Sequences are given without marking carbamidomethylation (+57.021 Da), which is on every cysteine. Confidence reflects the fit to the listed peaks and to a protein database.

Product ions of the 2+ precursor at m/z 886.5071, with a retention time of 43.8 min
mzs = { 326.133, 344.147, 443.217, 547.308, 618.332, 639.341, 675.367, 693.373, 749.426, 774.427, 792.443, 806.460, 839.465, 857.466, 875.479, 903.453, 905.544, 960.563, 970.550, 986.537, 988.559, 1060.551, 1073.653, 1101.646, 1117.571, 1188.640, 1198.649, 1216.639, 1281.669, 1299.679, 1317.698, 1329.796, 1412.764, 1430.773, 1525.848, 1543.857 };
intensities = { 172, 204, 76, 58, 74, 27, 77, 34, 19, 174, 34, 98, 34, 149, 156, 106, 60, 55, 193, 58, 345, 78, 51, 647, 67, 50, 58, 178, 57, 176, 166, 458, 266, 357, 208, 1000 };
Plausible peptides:
1. EVDVPVVGGHAGVTILPL [very strong, 99%]
Mods: none
Formula: C81H134N20O24
Theoretical neutral mass: 1770.9880 Da
Error: +6.6 ppm
Explained intensity: 55%
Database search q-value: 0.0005
Precursor neutral mass: 1771.000 Da
Termini: one end was not made by the enzyme
Order taken from the database: E1-D3, P5-V6, V7-A11, P17-L18
Peak annotations: 1329.796 = y14, 344.147 = b3, 443.217 = b4, 639.341 = b6, 1060.551 = b11, 1117.571 = b12, 1216.639 = b13, 1317.698 = b14, 1430.773 = b15, 1543.857 = b16, 1299.679 = b14-H2O, 1412.764 = b15-H2O, 1525.848 = b16-H2O, 1188.640 = a13

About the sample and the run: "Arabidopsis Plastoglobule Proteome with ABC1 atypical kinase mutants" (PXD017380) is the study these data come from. The origin of the sample is Arabidopsis thaliana. Sample conditions: strain: Col-0; time: 2.5 weeks growth; medium: soil, 16 hour photoperiod. The protease used was trypsin. Data were collected on Q Exactive.